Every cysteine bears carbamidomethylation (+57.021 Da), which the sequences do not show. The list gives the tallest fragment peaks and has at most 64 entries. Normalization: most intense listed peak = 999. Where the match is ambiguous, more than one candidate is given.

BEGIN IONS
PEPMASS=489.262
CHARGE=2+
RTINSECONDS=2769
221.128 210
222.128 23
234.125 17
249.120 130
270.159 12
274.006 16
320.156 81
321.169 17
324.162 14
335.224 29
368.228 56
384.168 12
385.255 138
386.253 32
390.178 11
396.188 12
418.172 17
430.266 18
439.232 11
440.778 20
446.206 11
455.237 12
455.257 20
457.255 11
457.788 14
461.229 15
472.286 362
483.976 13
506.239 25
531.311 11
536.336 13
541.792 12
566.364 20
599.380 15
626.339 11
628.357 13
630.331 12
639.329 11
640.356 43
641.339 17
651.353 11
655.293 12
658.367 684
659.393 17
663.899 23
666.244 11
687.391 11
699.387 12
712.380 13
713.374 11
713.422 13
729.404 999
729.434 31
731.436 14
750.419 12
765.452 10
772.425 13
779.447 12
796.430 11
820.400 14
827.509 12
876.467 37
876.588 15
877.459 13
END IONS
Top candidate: TFAWSPLR
Estimated probability: 99%
Mods: none; Chemical formula: C47H68N12O11; Cleavages seen: 5 of 7; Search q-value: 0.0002; Neutral mass: 976.509 Da; Order not shown by the fragments: P6-R8
Annotation: a2 = 221.128, b2 = 249.120, b3 = 320.156, y5-NH3²⁺ = 321.169, y3-NH3 = 368.228, y3 = 385.255, y4-NH3 = 455.257, y4 = 472.286, b4 = 506.239, y5-H2O = 640.356, y5-NH3 = 641.339, y5 = 658.367, y6-NH3 = 712.380, y6 = 729.404, y7 = 876.467

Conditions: Origin (species): Candidatus Lokiarchaeum ossiferum. The sample: material: formaldehyde-crosslinked cell lysate; treatment: IgG beads (control); extract: immunoprecipitation, on-bead digest. Digested with trypsin. The measurements were made on timsTOF HT.